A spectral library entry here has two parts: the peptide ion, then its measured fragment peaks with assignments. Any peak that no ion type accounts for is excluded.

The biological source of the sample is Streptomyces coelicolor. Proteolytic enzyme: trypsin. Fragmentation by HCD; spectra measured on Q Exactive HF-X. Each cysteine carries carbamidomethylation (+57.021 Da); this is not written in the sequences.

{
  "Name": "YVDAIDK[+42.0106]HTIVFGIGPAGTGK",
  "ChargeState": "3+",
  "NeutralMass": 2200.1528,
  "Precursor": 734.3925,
  "mz": [110.071, 120.081, 126.091, 127.087, 129.102, 136.076, 143.117, 147.112, 155.081, 159.076, 171.112, 186.123, 187.071, 204.134, 226.118, 235.144, 239.113, 263.138, 265.650, 283.140, 286.138, 300.155, 304.165, 305.181, 308.171, 327.164, 344.192, 362.203, 378.165, 384.187, 399.223, 421.205, 423.198, 433.240, 449.202, 512.279, 524.243, 530.293, 534.262, 536.279, 543.270, 569.302, 587.314, 668.873, 677.874, 700.399, 739.410, 757.420, 762.931, 820.441, 820.945, 868.478, 876.983, 904.488, 912.500, 961.016, 970.018, 1003.556, 1085.522, 1116.639, 1180.601, 1198.606, 1217.687, 1297.678, 1354.749],
  "abundance": [8, 13, 9, 2, 5, 100, 3, 3, 2, 1, 2, 2, 2, 7, 2, 95, 2, 20, 2, 2, 4, 4, 2, 5, 4, 1, 2, 11, 14, 2, 2, 2, 4, 3, 5, 2, 3, 18, 2, 2, 3, 5, 39, 3, 3, 7, 2, 20, 3, 2, 3, 2, 2, 21, 3, 4, 9, 11, 3, 5, 2, 2, 7, 2, 4],
  "annotation": ["H immonium", "F immonium", "K(ac)-NH3 immonium", "internal GP-CO", "y1-H2O", "Y immonium", "K(ac) immonium", "y1", "internal GP", "internal GT", "internal GI", "y2-H2O", "internal DA", "y2", "internal GPA", "a2", "internal HT", "b2", "y6(2+)", "internal GPAG", "internal DK[+42.0106]", "internal DAI", "internal VFG", "y3", "internal K[+42.0106]H", "internal PAGT", "y4-H2O", "y4", "b3", "internal PAGTG", "internal IDK[+42.0106]", "a4", "internal DK[+42.0106]H", "y5", "b4", "y6-H2O", "internal DK[+42.0106]HT", "y6", "b9-H2O(2+)", "internal IDK[+42.0106]H", "b9(2+)", "y7-H2O", "y7", "y14-H2O(2+)", "y14(2+)", "y8", "y9-H2O", "y9", "y15(2+)", "y16(2+)", "y16(2+) M+1", "y17-NH3(2+)", "y17(2+)", "y10", "y18(2+)", "y19-H2O(2+)", "y19(2+)", "y11", "b9", "y12", "b10-H2O", "b10", "y13", "b11", "y14"]
}
How sure: confident, 99%

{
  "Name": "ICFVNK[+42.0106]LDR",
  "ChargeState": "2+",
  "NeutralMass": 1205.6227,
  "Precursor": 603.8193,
  "mz": [112.087, 120.081, 126.091, 133.043, 143.117, 158.092, 175.119, 201.123, 229.119, 246.126, 274.121, 280.111, 285.155, 290.145, 308.105, 384.224, 398.239, 403.229, 407.174, 421.190, 531.293, 538.271, 547.275, 573.338, 670.354, 687.377, 769.418, 786.445, 916.490, 933.513, 1076.525, 1093.544],
  "abundance": [2, 24, 15, 11, 2, 2, 33, 10, 3, 15, 41, 20, 6, 8, 11, 2, 2, 8, 5, 8, 3, 4, 4, 9, 6, 45, 2, 50, 4, 100, 2, 25],
  "annotation": ["R-NH3 immonium", "F immonium", "K(ac)-NH3 immonium", "C(cam) immonium", "K(ac) immonium", "y1-NH3", "y1", "internal LD-CO", "internal LD", "a2", "b2", "internal CF-CO", "internal NK[+42.0106]", "y2", "internal CF", "internal VNK[+42.0106]", "internal NK[+42.0106]L", "y3", "internal CFV", "b3", "internal FVNK[+42.0106]", "y8-H2O(2+)", "y8(2+)", "y4", "y5-NH3", "y5", "y6-NH3", "y6", "y7-NH3", "y7", "y8-NH3", "y8"]
}
How sure: confident, 99%

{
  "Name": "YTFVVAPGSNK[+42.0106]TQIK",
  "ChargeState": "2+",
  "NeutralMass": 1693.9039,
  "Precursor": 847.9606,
  "mz": [101.071, 120.081, 126.091, 129.102, 130.086, 136.076, 147.112, 237.122, 247.107, 265.117, 346.212, 348.191, 394.175, 412.185, 447.260, 483.262, 489.304, 493.243, 507.781, 511.254, 526.259, 543.301, 610.321, 627.311, 659.408, 917.512, 1014.556, 1085.593, 1184.660, 1283.719],
  "abundance": [5, 31, 10, 11, 7, 13, 15, 7, 23, 12, 10, 13, 45, 20, 6, 17, 7, 7, 11, 25, 6, 4, 6, 4, 4, 6, 100, 40, 20, 4],
  "annotation": ["Q immonium", "F immonium", "K(ac)-NH3 immonium", "y1-H2O", "y1-NH3", "Y immonium", "y1", "a2", "b2-H2O", "b2", "internal FVV", "internal TFV", "b3-H2O", "b3", "internal TFVV", "a4", "y4", "b4-H2O", "y9(2+)", "b4", "internal PGSNK[+42.0106]", "y10(2+)", "b5", "internal PGSNK[+42.0106]T", "y5", "y8", "y9", "y10", "y11", "y12"]
}
How sure: confident, 99%

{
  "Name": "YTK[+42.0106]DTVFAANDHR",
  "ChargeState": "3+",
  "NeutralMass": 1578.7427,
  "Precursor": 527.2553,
  "mz": [110.071, 120.081, 126.091, 136.076, 143.118, 158.092, 173.129, 175.118, 186.087, 191.118, 201.123, 217.082, 219.112, 237.123, 244.166, 265.119, 271.127, 272.161, 286.139, 290.147, 294.168, 298.137, 306.645, 312.177, 316.152, 342.168, 369.176, 387.186, 415.698, 417.213, 427.200, 541.245, 550.247, 595.266, 612.284, 633.292, 651.295, 666.304, 683.322, 732.354, 813.371, 830.388, 929.471, 1030.512, 1145.547],
  "abundance": [10, 100, 55, 58, 7, 4, 4, 33, 3, 6, 7, 2, 5, 14, 4, 4, 2, 7, 10, 3, 3, 5, 7, 61, 3, 6, 8, 14, 6, 7, 6, 13, 5, 3, 31, 6, 5, 3, 33, 8, 3, 29, 3, 3, 4],
  "annotation": ["H immonium", "F immonium", "K(ac)-NH3 immonium", "Y immonium", "K(ac) immonium", "y1-NH3", "internal TV-CO", "y1", "internal AN", "internal FA-CO", "internal TV", "internal DT", "internal FA", "a2", "internal TK[+42.0106]-CO", "b2", "y4(2+)", "internal TK[+42.0106]", "internal K[+42.0106]D", "internal FAA", "y2-H2O", "y5-NH3(2+)", "y5(2+)", "y2", "internal DTV", "y6(2+)", "internal TK[+42.0106]D-H2O", "internal TK[+42.0106]D", "y7(2+)", "b3-H2O", "y3", "y4", "b4", "y5-NH3", "y5", "b5-H2O", "b5", "y6-NH3", "y6", "b6-H2O", "y7-NH3", "y7", "y8", "y9", "y10"]
}
How sure: confident, 98%